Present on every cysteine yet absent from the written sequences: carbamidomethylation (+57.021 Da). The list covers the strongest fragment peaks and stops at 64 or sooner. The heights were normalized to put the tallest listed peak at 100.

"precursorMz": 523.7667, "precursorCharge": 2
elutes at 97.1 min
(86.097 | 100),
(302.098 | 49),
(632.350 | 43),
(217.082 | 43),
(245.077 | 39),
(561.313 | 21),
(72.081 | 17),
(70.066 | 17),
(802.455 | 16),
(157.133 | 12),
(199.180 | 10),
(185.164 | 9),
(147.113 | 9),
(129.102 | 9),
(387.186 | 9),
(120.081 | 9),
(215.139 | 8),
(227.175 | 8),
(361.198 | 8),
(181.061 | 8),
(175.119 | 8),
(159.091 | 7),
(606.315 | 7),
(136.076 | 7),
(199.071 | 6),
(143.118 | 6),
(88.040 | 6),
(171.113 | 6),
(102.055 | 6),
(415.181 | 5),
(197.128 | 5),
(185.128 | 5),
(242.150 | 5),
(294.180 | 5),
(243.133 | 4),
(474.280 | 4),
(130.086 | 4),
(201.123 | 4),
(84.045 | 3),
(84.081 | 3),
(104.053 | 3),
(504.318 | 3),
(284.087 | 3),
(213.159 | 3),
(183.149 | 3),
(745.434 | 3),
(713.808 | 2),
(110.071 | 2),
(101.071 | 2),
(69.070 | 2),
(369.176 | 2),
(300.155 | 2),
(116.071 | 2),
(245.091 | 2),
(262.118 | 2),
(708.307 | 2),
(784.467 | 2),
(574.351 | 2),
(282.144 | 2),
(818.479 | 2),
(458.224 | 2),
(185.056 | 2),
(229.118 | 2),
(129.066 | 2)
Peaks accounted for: 175.119 is y1; 361.198 is y2; 474.280 is y3; 561.313 is y4; 632.350 is y5; 745.434 is y6; 802.455 is y7; 245.077 is b2; 302.098 is b3; 415.181 is b4; 284.087 is b3-H2O; 88.040 is a1; 217.082 is a2; 387.186 is a4; 143.118 is GL-CO internal; 157.133 is LA-CO internal; 171.113 is GL internal; 185.128 is LA internal; 201.123 is SL internal; 242.150 is GLA internal; 282.144 is EGL-H2O internal; 300.155 is EGL internal; 84.045 is imm. E-H2O; 86.097 is imm. L/I; 102.055 is imm. E; 159.091 is imm. W
Proposed peptides:
* DEGLASLWR	99%
Mods: none; Theoretical neutral mass: 1045.5193 Da; Error: -0.4 ppm; Explained intensity: 69%; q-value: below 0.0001; Protein: ADP/ATP translocase (CNAG_06101, J9VY34); Location: 71-79; Order taken from the database: D1-E2

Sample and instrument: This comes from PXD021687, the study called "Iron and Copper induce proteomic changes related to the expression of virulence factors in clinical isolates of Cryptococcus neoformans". The sample originates from Cryptococcus neoformans VNI. The sample: strain: clinical isolate 2807 (VNI); material: cytoplasmic protein extract of yeast cells; medium: minimal medium. The digestion used trypsin. Instrument | Q Exactive HF.